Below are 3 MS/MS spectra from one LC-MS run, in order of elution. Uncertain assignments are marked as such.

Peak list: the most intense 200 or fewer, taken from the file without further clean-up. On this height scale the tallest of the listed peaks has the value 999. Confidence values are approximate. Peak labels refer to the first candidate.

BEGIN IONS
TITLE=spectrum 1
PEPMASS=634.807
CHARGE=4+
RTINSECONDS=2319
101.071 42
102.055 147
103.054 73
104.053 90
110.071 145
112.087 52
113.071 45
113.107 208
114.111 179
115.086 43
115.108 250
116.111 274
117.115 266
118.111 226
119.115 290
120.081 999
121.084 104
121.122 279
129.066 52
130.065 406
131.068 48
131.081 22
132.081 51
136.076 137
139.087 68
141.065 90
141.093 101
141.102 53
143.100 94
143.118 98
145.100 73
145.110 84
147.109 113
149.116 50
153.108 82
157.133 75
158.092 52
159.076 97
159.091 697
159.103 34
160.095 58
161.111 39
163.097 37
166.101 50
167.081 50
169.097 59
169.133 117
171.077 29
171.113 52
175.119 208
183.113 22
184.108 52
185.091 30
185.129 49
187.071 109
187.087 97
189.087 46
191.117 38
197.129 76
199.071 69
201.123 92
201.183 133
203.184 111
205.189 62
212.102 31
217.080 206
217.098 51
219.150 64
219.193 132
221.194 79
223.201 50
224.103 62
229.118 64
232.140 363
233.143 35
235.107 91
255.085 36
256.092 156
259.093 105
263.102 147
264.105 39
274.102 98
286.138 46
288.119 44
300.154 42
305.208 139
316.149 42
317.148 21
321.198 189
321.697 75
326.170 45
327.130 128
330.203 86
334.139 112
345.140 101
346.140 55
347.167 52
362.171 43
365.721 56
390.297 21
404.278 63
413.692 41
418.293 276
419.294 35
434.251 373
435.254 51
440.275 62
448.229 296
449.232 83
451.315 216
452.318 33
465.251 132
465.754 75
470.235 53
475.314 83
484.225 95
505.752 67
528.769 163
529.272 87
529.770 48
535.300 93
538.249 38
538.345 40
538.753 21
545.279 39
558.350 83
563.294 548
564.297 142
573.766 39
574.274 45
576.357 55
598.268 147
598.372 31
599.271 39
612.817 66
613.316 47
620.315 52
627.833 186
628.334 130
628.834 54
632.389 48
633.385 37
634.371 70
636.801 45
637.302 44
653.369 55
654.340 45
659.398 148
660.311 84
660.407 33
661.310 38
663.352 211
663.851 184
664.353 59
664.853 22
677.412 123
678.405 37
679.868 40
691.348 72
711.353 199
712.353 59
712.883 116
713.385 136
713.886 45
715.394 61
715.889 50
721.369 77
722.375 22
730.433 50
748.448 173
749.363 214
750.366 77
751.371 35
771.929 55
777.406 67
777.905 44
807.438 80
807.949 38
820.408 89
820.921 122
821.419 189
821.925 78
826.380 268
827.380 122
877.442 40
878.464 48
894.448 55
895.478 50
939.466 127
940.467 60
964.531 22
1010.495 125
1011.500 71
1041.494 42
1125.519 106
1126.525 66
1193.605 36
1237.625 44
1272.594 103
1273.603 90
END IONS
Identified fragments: 159.091 -> imm(W), 563.294 -> b_2, 434.251 -> b_1, 232.140 -> y_2, 119.115 -> reporter, 121.122 -> reporter, 116.111 -> reporter, 826.380 -> y_7, 117.115 -> reporter, 115.108 -> reporter, 118.111 -> reporter, 113.107 -> reporter, 175.119 -> y_1, 711.353 -> y_6, 114.111 -> reporter, 256.092 -> internal-GTD-H2O, 598.268 -> y_5, 102.055 -> imm(E), 110.071 -> imm(H), 564.297 -> b_2 M+1, 939.466 -> y_8, 1010.495 -> y_9, 827.380 -> y_7 M+1, 334.139 -> internal-FDA, 1125.519 -> y_10, 1272.594 -> y_11, 345.140 -> internal-AGTD, 274.102 -> internal-GTD, 484.225 -> y_4, 535.300 -> a_2, 1273.603 -> y_11 M+1, 820.408 -> b_4, 1011.500 -> y_9 M+1, 505.752 -> y_9^2, 1126.525 -> y_10 M+1, 940.467 -> y_8 M+1, 712.353 -> y_6 M+1, 160.095 -> imm(W) M+1, 470.235 -> y_8^2, 158.092 -> y_1-NH3, 347.167 -> y_3, 112.087 -> imm(R-NH3), 435.254 -> b_1 M+1, 286.138 -> internal-DAV, 636.801 -> y_11^2, 637.302 -> y_11^2 M+1, 288.119 -> internal-TDA, 362.171 -> internal-VFD, 300.154 -> internal-DAI, 413.692 -> y_7^2, 877.442 -> b_5, 599.271 -> y_5 M+1, 545.279 -> b_2-H2O, 233.143 -> y_2 M+1
Top hit: [iTRAQ8plex]-EEWAGTDAVFDAIDINHDGR selected as M+1
Confidence: 0.99
Alternatives: none in contention
Explained intensity: 38%; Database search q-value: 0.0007

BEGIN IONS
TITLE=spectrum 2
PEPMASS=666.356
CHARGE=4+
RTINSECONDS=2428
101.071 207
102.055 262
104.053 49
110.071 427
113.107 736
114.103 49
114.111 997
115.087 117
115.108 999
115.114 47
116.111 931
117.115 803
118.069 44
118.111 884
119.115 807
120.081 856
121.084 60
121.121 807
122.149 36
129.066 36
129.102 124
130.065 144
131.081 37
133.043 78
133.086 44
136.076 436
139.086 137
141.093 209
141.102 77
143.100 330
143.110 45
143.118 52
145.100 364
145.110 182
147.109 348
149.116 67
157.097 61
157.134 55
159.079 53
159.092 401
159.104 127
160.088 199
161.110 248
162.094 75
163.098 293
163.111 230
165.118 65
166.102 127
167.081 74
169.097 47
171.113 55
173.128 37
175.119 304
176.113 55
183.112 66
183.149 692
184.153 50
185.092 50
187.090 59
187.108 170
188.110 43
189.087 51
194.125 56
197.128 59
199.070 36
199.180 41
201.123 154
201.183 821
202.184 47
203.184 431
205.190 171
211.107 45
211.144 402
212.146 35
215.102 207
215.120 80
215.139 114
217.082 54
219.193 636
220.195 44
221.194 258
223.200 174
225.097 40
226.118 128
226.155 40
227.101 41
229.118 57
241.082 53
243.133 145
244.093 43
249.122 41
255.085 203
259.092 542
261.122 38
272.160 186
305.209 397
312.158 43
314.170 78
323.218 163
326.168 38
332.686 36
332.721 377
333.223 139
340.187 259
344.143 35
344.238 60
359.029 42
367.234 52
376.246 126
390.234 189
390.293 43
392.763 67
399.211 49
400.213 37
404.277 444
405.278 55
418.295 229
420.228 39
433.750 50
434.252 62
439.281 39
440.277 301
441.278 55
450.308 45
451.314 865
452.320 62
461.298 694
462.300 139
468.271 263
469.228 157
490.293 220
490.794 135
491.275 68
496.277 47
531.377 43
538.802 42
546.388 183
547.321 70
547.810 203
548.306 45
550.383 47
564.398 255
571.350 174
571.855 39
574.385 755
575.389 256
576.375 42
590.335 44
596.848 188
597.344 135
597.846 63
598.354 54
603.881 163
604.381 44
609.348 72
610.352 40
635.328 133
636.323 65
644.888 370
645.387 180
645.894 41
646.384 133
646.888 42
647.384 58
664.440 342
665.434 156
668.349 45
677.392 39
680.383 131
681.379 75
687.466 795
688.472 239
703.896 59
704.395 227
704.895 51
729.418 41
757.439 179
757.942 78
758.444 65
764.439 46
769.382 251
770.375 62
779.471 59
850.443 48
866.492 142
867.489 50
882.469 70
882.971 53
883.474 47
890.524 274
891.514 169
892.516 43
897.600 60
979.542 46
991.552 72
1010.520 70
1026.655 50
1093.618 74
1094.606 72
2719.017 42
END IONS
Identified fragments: 115.108 -> reporter, 114.111 -> reporter, 116.111 -> reporter, 118.111 -> reporter, 119.115 -> reporter, 121.121 -> reporter, 117.115 -> reporter, 113.107 -> reporter, 136.076 -> imm(Y), 110.071 -> imm(H), 159.092 -> imm(W), 175.119 -> y_1, 440.277 -> a_1, 890.524 -> y_8, 468.271 -> b_1, 769.382 -> b_3, 101.071 -> imm(Q), 680.383 -> y_6, 133.043 -> imm(C(cam)), 609.348 -> y_5, 991.552 -> y_9, 882.469 -> b_4, 1010.520 -> b_5, 441.278 -> a_1 M+1, 399.211 -> y_3, 114.103 -> reporter, 115.114 -> reporter, 883.474 -> b_4 M+1, 610.352 -> y_5 M+1
Top hit: [iTRAQ8plex]-YWDLQLGC[Carbamidomethyl]DTLTPIAPISHR selected as M+2
Confidence: 0.50
Alternatives: none in contention

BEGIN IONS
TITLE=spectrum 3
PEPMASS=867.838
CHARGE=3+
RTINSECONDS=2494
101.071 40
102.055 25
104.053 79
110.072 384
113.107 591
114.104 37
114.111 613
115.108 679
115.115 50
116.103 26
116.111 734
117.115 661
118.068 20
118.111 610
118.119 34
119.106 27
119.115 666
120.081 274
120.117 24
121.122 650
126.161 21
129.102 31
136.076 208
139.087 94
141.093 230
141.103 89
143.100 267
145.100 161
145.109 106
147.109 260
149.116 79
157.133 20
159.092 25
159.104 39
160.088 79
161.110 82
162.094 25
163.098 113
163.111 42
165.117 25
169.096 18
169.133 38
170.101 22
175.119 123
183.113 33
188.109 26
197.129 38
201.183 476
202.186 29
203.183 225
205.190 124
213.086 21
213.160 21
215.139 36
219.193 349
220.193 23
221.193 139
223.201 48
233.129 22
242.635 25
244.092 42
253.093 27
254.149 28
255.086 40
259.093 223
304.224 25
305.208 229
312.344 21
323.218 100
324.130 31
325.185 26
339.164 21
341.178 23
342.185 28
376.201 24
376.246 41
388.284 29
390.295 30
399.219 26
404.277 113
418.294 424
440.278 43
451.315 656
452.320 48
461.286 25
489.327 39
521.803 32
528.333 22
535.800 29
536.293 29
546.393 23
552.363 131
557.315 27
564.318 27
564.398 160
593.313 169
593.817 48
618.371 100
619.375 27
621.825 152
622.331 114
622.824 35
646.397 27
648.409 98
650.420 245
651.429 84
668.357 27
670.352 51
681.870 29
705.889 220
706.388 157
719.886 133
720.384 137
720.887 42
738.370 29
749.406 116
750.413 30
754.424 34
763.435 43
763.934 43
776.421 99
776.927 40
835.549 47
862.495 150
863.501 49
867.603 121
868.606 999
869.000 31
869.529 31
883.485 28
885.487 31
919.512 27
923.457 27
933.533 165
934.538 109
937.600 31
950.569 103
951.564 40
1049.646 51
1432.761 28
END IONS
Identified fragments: 116.111 -> reporter, 115.108 -> reporter, 119.115 -> reporter, 117.115 -> reporter, 451.315 -> y_1, 121.122 -> reporter, 114.111 -> reporter, 118.111 -> reporter, 113.107 -> reporter, 418.294 -> b_1, 110.072 -> imm(H), 305.208 -> intact tag, 593.313 -> b_8^2, 933.533 -> b_6, 621.825 -> b_9^2, 862.495 -> b_5, 720.384 -> b_11^2 M+1, 719.886 -> b_11^2, 552.363 -> y_2, 749.406 -> b_4, 622.331 -> b_9^2 M+1, 934.538 -> b_6 M+1, 950.569 -> y_6, 618.371 -> b_3, 776.421 -> b_12^2, 104.053 -> imm(M), 1049.646 -> y_7, 670.352 -> b_10^2, 115.115 -> reporter, 863.501 -> b_5 M+1, 593.817 -> b_8^2 M+1, 452.320 -> y_1 M+1, 835.549 -> y_5, 720.887 -> b_11^2 M+2, 951.564 -> y_6 M+1, 776.927 -> b_12^2 M+1, 489.327 -> b_2, 114.104 -> reporter, 118.119 -> reporter, 324.130 -> internal-AHD, 750.413 -> b_4 M+1, 390.295 -> a_1, 535.800 -> b_7^2, 883.485 -> b_14^2, 254.149 -> internal-GPV, 619.375 -> b_3 M+1, 119.106 -> reporter, 399.219 -> internal-LVN[Deamidated]A, 116.103 -> reporter, 102.055 -> imm(E), 120.117 -> reporter
Top hit: [iTRAQ8plex]-IAEMLAHDGPVLVN[Deamidated]AIVTK[iTRAQ8plex] selected as M+1
Confidence: 0.90
Alternatives: none in contention
Explained intensity: 55%

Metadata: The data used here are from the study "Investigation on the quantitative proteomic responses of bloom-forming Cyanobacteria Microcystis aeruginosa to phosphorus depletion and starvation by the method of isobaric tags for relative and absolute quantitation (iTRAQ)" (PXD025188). Species of origin: Microcystis aeruginosa. Sample details: strain: FACHB-905; material: cells; medium: BG-11 with varied phosphorus; time: 7 days; mixed conditions: phosphorus 5.4 mg/L (2 replicates), 0.054 mg/L (3 replicates), 0 mg/L (3 replicates); fraction: SCX fraction 10. The protease here was trypsin. These are HCD spectra acquired on Q Exactive HF.